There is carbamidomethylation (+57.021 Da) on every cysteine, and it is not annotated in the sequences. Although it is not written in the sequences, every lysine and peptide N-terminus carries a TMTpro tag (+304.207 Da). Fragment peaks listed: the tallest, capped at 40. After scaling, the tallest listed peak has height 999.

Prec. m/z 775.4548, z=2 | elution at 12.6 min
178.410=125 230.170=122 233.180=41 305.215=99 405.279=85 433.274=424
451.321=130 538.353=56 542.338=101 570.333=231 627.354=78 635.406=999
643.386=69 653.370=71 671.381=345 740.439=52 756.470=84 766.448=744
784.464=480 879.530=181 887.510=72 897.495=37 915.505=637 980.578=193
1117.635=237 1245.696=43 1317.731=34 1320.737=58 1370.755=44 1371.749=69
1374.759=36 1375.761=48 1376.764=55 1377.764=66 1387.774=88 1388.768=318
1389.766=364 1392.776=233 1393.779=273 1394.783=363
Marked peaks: 451.321 (y1 +K), 538.353 (y2 +S), 635.406 (y3 +P), 766.448 (y4 +M), 879.530 (y5 +I), 980.578 (y6 +T), 1117.635 (y7 +H), 433.274 (b1 +Q), 570.333 (b2 +H), 671.381 (b3 +T), 784.464 (b4 +I), 915.505 (b5 +M), 653.370 (b3-H2O), 897.495 (b5-H2O), 405.279 (a1), 542.338 (a2), 643.386 (a3), 756.470 (a4), 887.510 (a5), 305.215 (intact tag)
Interpretation: QHTIMPSK
Probability correct: 0.99
Alternatives: nothing close
Mods: only the fixed ones
Error: +0.5 ppm
Matched intensity: 68%
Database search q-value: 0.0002
Source protein: S-methyl-5'-thioadenosine phosphorylase (MTAP, Q13126)
Location: 64-71
Observed mass: 1548.895 Da
Residues whose order the peaks leave open: none

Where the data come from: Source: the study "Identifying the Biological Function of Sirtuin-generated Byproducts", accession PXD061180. Species sampled: Homo sapiens. Sample details: strain: HCT116; material: cell lysate; extract: soluble fraction after 48-58 °C heat gradient; multiplexed treatments: water control, O-acetyl-ADP-ribose, ADP-ribose, nicotinamide, NAD, AMP (1 mM each). Peptides were produced with trypsin as the protease. The peptide ions were fragmented by HCD; the mass spectrometer was Orbitrap Fusion Lumos.